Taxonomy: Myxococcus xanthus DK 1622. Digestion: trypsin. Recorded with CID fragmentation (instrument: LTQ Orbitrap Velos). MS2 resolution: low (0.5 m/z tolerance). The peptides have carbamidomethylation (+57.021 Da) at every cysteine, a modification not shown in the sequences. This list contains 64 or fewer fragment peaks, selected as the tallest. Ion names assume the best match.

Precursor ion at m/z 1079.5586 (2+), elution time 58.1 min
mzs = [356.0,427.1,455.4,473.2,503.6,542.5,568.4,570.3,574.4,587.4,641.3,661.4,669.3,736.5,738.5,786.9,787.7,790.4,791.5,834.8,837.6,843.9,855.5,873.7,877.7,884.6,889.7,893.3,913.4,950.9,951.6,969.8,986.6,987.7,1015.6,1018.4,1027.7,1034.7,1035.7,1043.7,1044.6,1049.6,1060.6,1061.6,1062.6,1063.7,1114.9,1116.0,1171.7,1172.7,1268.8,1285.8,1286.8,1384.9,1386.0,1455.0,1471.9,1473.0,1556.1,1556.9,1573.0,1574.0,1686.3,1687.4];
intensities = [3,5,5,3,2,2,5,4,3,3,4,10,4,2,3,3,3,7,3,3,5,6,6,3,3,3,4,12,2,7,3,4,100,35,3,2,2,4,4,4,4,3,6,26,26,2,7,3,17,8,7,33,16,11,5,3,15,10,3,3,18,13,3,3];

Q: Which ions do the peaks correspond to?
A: 503.6 (y5) | 574.4 (y6) | 661.4 (y7) | 790.4 (y8) | 889.7 (y9) | 986.6 (y10) | 1114.9 (y11) | 1171.7 (y12) | 1285.8 (y13) | 1384.9 (y14) | 1471.9 (y15) | 736.5 (y15++) | 1573.0 (y16) | 893.3 (y18++) | 473.2 (b4) | 1044.6 (b10) | 1172.7 (b11) | 1268.8 (y13-NH3) | 455.4 (b4-H2O) | 568.4 (b5-H2O) | 669.3 (b6-H2O) | 855.5 (b8-H2O) | 1027.7 (b10-NH3) | 791.5 (y8 M+1) | 1116.0 (y11 M+1) | 1286.8 (y13 M+1) | 1386.0 (y14 M+1) | 1473.0 (y15 M+1) | 1574.0 (y16 M+1)

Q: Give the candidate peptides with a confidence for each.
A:
#1 EEDVITSVNGKPVESAGGLTR | 99%

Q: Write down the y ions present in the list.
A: y5, y6, y7, y8, y9, y10, y11, y12, y13, y14, y15, y16 and y18.